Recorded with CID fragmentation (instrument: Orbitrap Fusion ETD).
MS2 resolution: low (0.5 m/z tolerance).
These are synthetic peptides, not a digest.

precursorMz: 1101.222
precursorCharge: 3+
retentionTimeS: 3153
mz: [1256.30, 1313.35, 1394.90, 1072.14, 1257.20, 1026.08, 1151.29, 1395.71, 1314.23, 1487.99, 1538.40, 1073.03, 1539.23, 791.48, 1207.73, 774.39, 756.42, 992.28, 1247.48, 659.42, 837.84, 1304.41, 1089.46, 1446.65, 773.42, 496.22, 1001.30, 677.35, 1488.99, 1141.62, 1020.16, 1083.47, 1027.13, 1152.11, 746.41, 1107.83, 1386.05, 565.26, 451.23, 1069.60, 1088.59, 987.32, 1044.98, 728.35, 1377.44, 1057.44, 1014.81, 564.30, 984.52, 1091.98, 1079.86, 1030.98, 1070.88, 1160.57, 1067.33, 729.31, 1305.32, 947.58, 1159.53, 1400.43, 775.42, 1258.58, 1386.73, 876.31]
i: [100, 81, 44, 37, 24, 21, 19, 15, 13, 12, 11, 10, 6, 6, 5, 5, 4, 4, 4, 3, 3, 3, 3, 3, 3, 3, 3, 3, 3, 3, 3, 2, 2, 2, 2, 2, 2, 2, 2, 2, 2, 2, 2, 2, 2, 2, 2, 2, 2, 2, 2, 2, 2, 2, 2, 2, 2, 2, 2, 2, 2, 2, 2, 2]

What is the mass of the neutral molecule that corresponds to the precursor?
The expression (m/z − 1.00728) × 3 evaluates to 3300.644 Da.

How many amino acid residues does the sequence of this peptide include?
Number of residues: 29.

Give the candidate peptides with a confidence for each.
LITWYNPLSAPELELDQAGENSVANWRSK - 99%

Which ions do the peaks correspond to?
  1247.48 y11
  1446.65 y13
  1072.14 y19++
  1151.29 y21++
  1207.73 y22++
  1256.30 y23++
  1313.35 y24++
  1394.90 y25++
  1487.99 y26++
  1538.40 y27++
  1026.08 y27+++
  677.35 b5
  791.48 b6
  1001.30 b8
  1088.59 b9
  496.22 b4-H2O
  659.42 b5-H2O
  774.39 b6-NH3
  1141.62 b10-H2O
  775.42 b6-NH3 isotope